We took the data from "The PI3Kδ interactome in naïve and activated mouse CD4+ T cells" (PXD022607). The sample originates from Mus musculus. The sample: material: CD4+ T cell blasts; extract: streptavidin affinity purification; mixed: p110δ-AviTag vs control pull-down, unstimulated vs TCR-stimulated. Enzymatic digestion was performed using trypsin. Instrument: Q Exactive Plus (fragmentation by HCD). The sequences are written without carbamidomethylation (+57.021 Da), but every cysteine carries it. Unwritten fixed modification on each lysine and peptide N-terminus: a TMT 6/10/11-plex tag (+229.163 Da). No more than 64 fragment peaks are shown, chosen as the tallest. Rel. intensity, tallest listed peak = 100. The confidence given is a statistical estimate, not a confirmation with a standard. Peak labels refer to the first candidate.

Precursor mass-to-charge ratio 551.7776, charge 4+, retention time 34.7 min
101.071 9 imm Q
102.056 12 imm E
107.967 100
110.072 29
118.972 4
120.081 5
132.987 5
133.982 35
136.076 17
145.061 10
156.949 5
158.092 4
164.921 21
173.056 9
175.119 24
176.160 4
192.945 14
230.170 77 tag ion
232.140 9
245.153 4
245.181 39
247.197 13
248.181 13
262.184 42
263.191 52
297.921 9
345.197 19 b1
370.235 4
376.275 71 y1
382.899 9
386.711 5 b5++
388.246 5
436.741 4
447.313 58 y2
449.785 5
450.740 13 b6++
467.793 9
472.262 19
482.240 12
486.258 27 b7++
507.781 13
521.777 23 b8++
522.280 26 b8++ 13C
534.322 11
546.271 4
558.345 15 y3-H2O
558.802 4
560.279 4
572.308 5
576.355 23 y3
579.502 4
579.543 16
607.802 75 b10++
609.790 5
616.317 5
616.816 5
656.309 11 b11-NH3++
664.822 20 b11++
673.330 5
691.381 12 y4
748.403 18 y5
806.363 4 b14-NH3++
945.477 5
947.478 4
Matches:
* DSRPSQAAGDNQGDEAK: 0.99
Elemental formula: C83[13C]8H148N26[15N]2O35 | Mass error: -2.6 ppm | Intensity explained: 45% | Backbone bonds with an ion: 12 of 16 | From protein: Thyroid hormone receptor-associated protein 3 (Thrap3, Q569Z6) | Protein positions: 186-202 | Protein's organism: Mus musculus | Precursor neutral mass: 2203.081 Da | Order not shown by the fragments: S2-S5, G9-D10